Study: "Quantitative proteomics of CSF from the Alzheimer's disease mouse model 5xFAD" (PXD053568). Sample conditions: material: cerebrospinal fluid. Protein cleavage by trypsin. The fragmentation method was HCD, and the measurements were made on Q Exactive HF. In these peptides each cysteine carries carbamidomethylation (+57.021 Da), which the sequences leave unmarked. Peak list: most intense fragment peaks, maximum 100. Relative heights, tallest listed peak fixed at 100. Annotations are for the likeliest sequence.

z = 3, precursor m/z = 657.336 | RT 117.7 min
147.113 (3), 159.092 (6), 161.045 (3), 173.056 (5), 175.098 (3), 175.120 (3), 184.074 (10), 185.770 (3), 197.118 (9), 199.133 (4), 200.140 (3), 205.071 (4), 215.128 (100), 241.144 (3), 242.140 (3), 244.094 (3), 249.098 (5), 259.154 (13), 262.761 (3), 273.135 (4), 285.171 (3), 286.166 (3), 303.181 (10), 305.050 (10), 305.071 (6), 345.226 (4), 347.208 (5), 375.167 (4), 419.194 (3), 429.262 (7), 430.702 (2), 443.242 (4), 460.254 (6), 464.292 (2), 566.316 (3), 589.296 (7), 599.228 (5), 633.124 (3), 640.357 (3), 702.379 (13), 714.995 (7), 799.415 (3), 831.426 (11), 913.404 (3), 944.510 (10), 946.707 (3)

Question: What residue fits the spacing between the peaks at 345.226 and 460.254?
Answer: The difference is 115.028, which corresponds to aspartate (D), residue mass 115.027.

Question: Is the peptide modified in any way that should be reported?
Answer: Negative.

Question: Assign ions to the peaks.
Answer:
m/z 175.120: y1
m/z 345.226: y3
m/z 460.254: y4
m/z 589.296: y5
m/z 702.379: y6
m/z 831.426: y7
m/z 944.510: y8
m/z 173.056: b2
m/z 244.094: b3
m/z 913.404: b9
m/z 159.092: imm W

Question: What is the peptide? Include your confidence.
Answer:
  DGAWDSPALLLELEDAVR (prob. 99%)

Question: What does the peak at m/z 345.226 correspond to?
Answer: What appears at m/z 345.226 is y3, namely the last 3 residues (AVR), charge 1+.

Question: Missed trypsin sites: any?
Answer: No.

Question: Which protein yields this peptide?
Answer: Neuronal pentraxin receptor (Nptxr, Q99J85), residues 176 to 193.

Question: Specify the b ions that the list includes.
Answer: b2, b3 and b9.